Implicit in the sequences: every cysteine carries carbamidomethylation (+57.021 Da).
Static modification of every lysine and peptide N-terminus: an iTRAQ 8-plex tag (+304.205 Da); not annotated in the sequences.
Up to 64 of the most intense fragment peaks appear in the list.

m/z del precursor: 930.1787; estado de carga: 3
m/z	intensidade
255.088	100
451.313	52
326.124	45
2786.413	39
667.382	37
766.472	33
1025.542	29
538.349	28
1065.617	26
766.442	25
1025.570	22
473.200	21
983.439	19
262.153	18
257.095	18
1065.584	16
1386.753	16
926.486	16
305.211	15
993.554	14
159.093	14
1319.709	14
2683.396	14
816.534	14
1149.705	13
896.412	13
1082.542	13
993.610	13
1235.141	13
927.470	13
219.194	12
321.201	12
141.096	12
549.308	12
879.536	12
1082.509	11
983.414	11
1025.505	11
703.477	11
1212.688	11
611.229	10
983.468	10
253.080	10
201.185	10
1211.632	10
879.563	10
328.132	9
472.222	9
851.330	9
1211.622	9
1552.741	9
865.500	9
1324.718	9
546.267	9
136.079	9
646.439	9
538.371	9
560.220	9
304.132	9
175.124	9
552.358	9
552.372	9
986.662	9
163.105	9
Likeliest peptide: TLDYEVWLGDVSIGAAELTK
Confidence: 0.75
Neutral mass: 2787.514 Da
Fragment assignments:
mz,ion
451.313,y1
552.372,y2
926.486,b5
1025.542,b6
1211.622,b7
1324.718,b8
159.093,imm W
305.211,whole tag

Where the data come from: Organism(s): Arachis hypogaea. Proteomic identification and quantitation of peanut shells under different treatment conditions. Samples were iTRAQ-labelled, pooled into two multiplexed sets, and each set was separated into high-pH reversed-phase fractions analysed by LC-MS/MS. Recorded for this sample: run type: fraction series; material: shell; extract: high-pH reversed-phase peptide fraction; itraq channels: mixed treatment conditions. Peptides were generated by digestion with trypsin. Acquisition was done on TripleTOF 5600.